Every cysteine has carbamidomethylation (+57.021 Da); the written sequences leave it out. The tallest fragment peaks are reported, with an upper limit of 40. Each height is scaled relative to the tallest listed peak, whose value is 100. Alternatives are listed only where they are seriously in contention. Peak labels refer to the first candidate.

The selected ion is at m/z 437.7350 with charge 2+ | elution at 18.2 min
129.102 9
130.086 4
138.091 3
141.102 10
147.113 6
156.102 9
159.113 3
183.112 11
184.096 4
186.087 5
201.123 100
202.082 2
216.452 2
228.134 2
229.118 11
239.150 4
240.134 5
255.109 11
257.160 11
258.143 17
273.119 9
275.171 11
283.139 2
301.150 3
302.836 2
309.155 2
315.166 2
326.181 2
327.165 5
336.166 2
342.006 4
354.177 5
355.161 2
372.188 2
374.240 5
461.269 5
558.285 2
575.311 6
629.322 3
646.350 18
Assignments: 147.113: y1, 275.171: y2, 374.240: y3, 461.269: y4, 575.311: y5, 646.350: y6, 229.118: b2, 129.102: y1-H2O, 130.086: y1-NH3, 257.160: y2-H2O, 258.143: y2-NH3, 558.285: y5-NH3, 629.322: y6-NH3, 315.166: y6-NH3++, 201.123: a2, 186.087: int AN, 202.082: int NS, 228.134: int VQ, 255.109: int ANS-H2O, 273.119: int ANS, 283.139: int NSV-H2O, 301.150: int NSV, 372.188: int ANSV
Candidate peptides:
1. DLANSVQK (confidence 99%)
Mods: none
Elemental formula: C36H63N11O14
Calculated mass: 873.4556 Da
Explained intensity: 77%
Species: Planoprotostelium fungivorum
Observed mass: 873.455 Da

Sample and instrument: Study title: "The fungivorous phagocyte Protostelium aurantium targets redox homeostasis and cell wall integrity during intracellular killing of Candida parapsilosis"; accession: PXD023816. The study's record names Lodderomyces parapsilosis and Planoprotostelium fungivorum. Sample conditions: material: amoeba trophozoite cytoplasmic granules; medium: 2 mM phosphate buffer with Candida parapsilosis as food; extract: 2% acetic acid extract of membrane pellet, 10 kDa concentrated. Protein cleavage by trypsin. MS used: Q Exactive HF.